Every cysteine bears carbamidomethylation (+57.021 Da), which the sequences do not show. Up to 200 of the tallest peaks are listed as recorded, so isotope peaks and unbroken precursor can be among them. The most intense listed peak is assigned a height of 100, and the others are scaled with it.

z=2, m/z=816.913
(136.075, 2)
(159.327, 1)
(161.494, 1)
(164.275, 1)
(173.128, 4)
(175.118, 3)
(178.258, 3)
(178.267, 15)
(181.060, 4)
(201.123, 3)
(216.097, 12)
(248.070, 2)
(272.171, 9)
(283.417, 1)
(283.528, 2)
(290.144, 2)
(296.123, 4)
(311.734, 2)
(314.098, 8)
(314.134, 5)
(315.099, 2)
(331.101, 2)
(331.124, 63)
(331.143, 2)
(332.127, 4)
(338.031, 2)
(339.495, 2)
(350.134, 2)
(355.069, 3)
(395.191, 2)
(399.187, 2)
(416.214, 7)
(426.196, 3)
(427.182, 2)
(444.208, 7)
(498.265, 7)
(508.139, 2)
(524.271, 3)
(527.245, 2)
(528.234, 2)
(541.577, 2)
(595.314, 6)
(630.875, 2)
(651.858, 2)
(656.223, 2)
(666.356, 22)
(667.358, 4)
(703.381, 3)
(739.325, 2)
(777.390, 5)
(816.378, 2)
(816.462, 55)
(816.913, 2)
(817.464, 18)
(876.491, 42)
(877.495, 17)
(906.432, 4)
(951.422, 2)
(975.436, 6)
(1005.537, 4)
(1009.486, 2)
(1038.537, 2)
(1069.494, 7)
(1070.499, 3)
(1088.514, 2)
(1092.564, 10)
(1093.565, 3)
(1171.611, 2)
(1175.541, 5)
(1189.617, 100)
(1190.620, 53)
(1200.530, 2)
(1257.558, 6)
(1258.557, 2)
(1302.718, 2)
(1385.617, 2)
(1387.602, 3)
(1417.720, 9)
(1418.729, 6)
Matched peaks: 175.12: y1 +R; 272.17: y2 +P; 498.27: y4 +PE; 666.36: y6 +PA; 876.49: y8 +PL; 1005.54: y9 +E; 1092.56: y10 +S; 1189.62: y11 +P; 595.31: y11++; 651.86: y12++ +L; 1417.72: y13 +D; 216.10: b2 +SQ; 331.12: b3 +D; 444.21: b4 +L; 1171.61: y11-H2O; 314.10: b3-NH3; 426.20: b4-H2O; 427.18: b4-NH3; 739.33: b7-H2O; 416.21: a4; 816.91: prec++; 296.12: int(PSE-H2O); 314.13: int(PSE); 395.19: int(PAPE); 524.27: int(PSEPL); 315.10: b3-NH3 isotope; 332.13: b3 isotope; 667.36: y6 isotope; 877.50: y8 isotope; 1093.57: y10 isotope; 1190.62: y11 isotope; 1418.73: y13 isotope
Candidate: SQDLPSEPLPAPEPR 0.99
Formula: C71H113N19O25; Matched intensity: 68%; Bonds covered: 10 of 14; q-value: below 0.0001; Precursor neutral mass: 1631.811 Da; Order taken from the database: S1-Q2, P8-L9, P10-A11, P12-E13

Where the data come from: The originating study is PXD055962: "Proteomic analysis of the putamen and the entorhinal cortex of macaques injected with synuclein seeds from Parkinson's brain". Sample details: organism: Papio (baboon). Proteolysis was carried out with trypsin. Instrument and fragmentation method: Orbitrap Fusion Lumos, HCD.